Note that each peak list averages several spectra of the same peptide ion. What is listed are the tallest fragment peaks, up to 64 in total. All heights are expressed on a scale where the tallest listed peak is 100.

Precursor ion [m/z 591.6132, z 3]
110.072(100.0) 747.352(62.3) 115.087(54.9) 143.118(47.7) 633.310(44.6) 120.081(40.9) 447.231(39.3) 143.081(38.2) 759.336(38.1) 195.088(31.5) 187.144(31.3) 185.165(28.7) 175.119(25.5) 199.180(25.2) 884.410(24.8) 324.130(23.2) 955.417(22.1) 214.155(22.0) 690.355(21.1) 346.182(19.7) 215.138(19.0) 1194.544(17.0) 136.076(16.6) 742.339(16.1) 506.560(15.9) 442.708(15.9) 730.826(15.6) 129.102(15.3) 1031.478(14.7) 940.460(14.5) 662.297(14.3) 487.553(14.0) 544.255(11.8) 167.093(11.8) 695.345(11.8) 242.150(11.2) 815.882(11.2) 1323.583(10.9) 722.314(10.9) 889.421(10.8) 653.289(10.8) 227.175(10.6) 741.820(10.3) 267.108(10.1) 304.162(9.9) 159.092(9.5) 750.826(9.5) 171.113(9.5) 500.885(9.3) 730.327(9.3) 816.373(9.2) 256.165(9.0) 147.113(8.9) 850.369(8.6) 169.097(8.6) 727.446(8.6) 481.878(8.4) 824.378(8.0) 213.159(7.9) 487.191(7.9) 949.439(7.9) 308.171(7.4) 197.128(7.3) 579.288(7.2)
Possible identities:
1. [Carbamyl]-VIGHEYFHNWTGNR: very strong, 99%
Modifications: carbamylation on the N-terminus
Chemical formula: C80H109N25O22
Bonds covered: 12 of 13
Taxon: Escherichia coli
Order not fixed by the main ion series: G12-N13
What each peak is:
| m/z | ion |
|---|---|
| 110.072 | immonium H |
| 115.087 | a1 |
| 120.081 | immonium F |
| 136.076 | immonium Y |
| 143.081 | b1 |
| 143.118 | int(IG-CO) |
| 159.092 | immonium W |
| 167.093 | int(GH-CO) |
| 171.113 | int(IG) |
| 175.119 | y1 |
| 195.088 | int(GH) |
| 256.165 | b2 |
| 267.108 | int(HE) |
| 308.171 | int(IGH) |
| 324.130 | int(GHE) |
| 346.182 | y3 |
| 442.708 | y7²⁺ |
| 447.231 | y4 |
| 487.191 | int(GHEY) |
| 487.553 | y11³⁺ |
| 506.560 | y12³⁺ |
| 544.255 | y13³⁺ |
| 579.288 | b5 |
| 633.310 | y5 |
| 653.289 | y10-H2O²⁺ |
| 662.297 | y10²⁺ |
| 722.314 | y11-NH3²⁺ |
| 730.327 | y6-NH3 |
| 730.826 | y11²⁺ |
| 747.352 | y6 |
| 750.826 | y12-NH3²⁺ |
| 759.336 | y12²⁺ |
| 815.882 | y13²⁺ |
| 816.373 | y13²⁺ M+1 |
| 884.410 | y7 |
| 889.421 | b7 |
| 1031.478 | y8 |
| 1194.544 | y9 |
| 1323.583 | y10 |

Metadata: Biological source: Escherichia coli. Fragmentation method: HCD.